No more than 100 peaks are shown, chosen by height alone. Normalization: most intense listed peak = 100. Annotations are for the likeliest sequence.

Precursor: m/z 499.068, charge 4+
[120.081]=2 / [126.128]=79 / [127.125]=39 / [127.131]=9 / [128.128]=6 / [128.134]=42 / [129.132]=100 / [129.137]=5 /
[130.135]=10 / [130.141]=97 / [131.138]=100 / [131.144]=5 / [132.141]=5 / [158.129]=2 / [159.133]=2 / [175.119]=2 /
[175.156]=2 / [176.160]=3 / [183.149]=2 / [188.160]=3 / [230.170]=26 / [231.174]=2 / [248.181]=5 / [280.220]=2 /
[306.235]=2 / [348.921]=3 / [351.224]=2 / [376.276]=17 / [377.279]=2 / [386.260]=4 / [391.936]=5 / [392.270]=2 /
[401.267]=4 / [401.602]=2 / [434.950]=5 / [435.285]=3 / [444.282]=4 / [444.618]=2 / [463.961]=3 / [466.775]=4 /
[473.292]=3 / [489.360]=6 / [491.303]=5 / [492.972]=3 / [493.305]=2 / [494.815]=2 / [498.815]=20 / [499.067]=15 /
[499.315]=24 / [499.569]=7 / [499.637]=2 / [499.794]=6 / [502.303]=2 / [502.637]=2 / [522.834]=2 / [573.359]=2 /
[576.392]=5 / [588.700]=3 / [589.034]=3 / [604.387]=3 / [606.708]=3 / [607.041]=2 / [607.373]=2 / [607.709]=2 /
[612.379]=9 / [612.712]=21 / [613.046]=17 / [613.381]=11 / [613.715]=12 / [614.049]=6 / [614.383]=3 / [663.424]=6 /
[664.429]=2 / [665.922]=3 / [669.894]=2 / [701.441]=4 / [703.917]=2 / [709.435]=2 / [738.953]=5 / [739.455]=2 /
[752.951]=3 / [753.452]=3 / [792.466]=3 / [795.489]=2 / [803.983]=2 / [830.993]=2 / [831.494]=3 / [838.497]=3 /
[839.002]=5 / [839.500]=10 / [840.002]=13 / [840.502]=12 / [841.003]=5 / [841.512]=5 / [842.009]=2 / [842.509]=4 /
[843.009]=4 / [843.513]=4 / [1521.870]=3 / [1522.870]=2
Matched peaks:
- y1 +K[+229.1629], 376.276
- y2 +L, 489.360
- y3 +S, 576.392
- y4 +S, 663.424
- y5 +E, 792.466
- y8^2 +K[+229.1629]QE, 703.917
- b4^3, 401.267
- b5^2 +E, 665.922
- b5^3, 444.282
- b6^2 +S, 709.435
- b6^3, 473.292
- b7^2 +S, 752.951
- b7^3, 502.303
- parent-NH3^4, 494.815
- parent^4, 499.067
- intact tag, 230.170
- reporter, 126.128
- reporter, 127.125
- reporter, 127.131
- reporter, 128.128
- reporter, 128.134
- reporter, 129.132
- reporter, 129.137
- reporter, 130.135
- reporter, 130.141
- reporter, 131.138
- reporter, 131.144
- reporter+i, 132.141
- intact tag+i, 231.174
- y1+i, 377.279
- b4^3+i, 401.602
- b5^3+i, 444.618
- parent^4+i, 499.315
- parent^4+2i, 499.569
- b7^3+i, 502.637
- y4+i, 664.429
- b7^2+i, 753.452
Top candidate: [+229.1629]-K[+229.1629]K[+229.1629]QEESSLK[+229.1629]
Confidence: high, 99%
PTMs: a TMT 6/10/11-plex tag on the N-terminus, a TMT 6/10/11-plex tag on K1, a TMT 6/10/11-plex tag on K2 and a TMT 6/10/11-plex tag on K9
Chemical formula: C77[13C]16H161N17[15N]4O25
Calculated monoisotopic mass: 1992.2391 Da
Intensity explained: 69%
Backbone bonds with an ion: 6 of 8
Residues the ladder does not order: K2-E4

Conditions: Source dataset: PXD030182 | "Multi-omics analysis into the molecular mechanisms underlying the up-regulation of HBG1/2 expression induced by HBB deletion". Sampled organism(s): Homo sapiens. Sample conditions: strain: HUDEP2; material: cells; mixed conditions: wild type and HBB knockout. Proteolytic enzyme: trypsin. For these measurements the instrument was LTQ Orbitrap and fragmentation was done by HCD.